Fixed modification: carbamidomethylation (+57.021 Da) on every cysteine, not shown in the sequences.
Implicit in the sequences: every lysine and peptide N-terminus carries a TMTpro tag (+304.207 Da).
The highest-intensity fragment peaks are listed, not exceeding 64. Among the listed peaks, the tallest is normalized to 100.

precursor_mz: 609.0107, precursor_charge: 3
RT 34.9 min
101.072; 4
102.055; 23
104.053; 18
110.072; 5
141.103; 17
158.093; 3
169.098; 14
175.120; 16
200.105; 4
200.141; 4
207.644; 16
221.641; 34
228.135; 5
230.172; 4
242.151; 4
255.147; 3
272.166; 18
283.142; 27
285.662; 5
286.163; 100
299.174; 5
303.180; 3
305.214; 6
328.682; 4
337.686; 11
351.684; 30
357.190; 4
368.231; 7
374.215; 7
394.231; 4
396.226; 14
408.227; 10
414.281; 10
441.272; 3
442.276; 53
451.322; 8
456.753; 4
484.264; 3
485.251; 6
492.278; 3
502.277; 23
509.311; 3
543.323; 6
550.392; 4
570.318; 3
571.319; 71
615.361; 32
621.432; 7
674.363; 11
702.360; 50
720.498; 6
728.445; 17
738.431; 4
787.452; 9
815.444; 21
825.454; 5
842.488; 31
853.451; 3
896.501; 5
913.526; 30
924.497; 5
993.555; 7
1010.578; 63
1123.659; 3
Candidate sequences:
- HEMLPANLIQAQR | secure, 99%
Molecular formula: C73[13C]7H134N22[15N]2O22S | Explained intensity: 87% | Cleavages seen: 12 of 12 | Protein match: 6-phosphogluconate dehydrogenase, decarboxylating (Pgd, Q9DCD0) | Position in protein: 435-447 | Species: Mus musculus | Measured neutral mass: 1824.010 Da
Peak assignments: immonium Q 101.07 | immonium E 102.06 | immonium M 104.05 | immonium H 110.07 | int(PA-CO) 141.10 | y1-NH3 158.09 | int(PA) 169.10 | y1 175.12 | int(QA) 200.11 | int(NL-CO) 200.14 | b1^2 221.64 | int(NL) 228.14 | int(IQ) 242.15 | int(PAN) 283.14 | b2^2 286.16 | int(ANL) 299.17 | y2 303.18 | tag ion 305.21 | b3^2 351.68 | y3-NH3 357.19 | y3 374.22 | int(LPAN) 396.23 | b4^2 408.23 | a1 414.28 | b1 442.28 | b5^2 456.75 | y4-H2O 484.26 | y4-NH3 485.25 | y4 502.28 | int(PANLI) 509.31 | a2 543.32 | b2 571.32 | y5 615.36 | a3 674.36 | b3 702.36 | y6 728.45 | a4 787.45 | b4 815.44 | y7 842.49 | y8-NH3 896.50 | y8 913.53 | y9-NH3 993.56 | y9 1010.58 | y10 1123.66

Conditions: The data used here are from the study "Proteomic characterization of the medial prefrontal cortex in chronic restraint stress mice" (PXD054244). Taxon: Mus musculus. Sample details: material: medial prefrontal cortex. The digest was prepared with trypsin. Analysis was carried out on Orbitrap Fusion Lumos.